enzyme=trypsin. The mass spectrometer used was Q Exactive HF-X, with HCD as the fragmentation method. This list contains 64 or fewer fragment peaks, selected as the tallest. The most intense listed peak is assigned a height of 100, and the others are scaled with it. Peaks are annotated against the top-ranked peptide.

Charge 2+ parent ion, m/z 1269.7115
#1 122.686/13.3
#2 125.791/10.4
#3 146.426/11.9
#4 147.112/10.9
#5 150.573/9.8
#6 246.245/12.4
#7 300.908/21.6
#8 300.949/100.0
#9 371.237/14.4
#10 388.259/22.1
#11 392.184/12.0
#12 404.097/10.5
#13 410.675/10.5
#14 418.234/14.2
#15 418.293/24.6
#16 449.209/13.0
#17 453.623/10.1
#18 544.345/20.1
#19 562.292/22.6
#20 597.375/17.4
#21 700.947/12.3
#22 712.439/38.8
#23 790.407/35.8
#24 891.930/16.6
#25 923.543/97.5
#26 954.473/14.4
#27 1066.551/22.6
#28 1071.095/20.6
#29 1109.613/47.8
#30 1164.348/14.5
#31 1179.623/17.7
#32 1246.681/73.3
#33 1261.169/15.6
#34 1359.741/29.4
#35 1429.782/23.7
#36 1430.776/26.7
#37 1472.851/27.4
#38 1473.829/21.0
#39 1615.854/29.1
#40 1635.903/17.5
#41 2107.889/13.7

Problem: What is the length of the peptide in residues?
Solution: Residue count: 22.

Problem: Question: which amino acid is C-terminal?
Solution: The residue is lysine (K).

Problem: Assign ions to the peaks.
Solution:
| m/z | ion |
|---|---|
| 147.112 | y1+ |
| 388.259 | y3+ |
| 544.345 | y5+ |
| 712.439 | y7+ |
| 923.543 | y9+ |
| 1109.613 | y10+ |
| 1246.681 | y11+ |
| 1359.741 | y12+ |
| 1472.851 | y13+ |
| 1635.903 | y14+ |
| 562.292 | b5+ |
| 790.407 | b7+ |
| 1066.551 | b9+ |
| 1179.623 | b10+ |
| 1429.782 | b12+ |
| 1615.854 | b13+ |
| 371.237 | y3-NH3+ |
| 1261.169 | prec-NH3++ |
| 392.184 | int. LDY |
| 449.209 | int. GLDY |
| 1430.776 | b12+ isotope |

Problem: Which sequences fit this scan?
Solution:
  LGLDYLDLYLIHWPNPAGVQIK - very high

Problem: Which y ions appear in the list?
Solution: y1, y3, y5, y7, y9, y10, y11, y12, y13 and y14.

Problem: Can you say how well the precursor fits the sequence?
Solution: The m/z should be 1269.6914 in theory, so the error is +15.8 ppm.

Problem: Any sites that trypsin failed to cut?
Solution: None were missed.